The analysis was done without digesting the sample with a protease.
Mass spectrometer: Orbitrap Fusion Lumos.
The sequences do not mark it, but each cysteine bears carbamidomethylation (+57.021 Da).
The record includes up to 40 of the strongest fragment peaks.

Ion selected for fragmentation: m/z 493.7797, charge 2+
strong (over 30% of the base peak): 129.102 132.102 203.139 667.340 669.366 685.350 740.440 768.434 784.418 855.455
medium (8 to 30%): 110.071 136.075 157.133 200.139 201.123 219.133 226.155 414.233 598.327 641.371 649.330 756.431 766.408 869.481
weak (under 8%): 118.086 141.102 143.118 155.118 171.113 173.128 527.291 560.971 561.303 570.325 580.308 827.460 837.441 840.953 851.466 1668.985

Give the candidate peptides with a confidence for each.
- KAVDPSSVAL - 0.99

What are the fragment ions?
ion	m/z
b8+	784.418
b7+	685.350
b7-H2O+	667.340
b9+	855.455
y2+	203.139
y1+	132.102
b8-H2O+	766.408
b4+	414.233
b2+	200.139
a9+	827.460
b6-H2O+	580.308
internal-AV	171.113
internal-AV-CO	143.118
b9-H2O+	837.441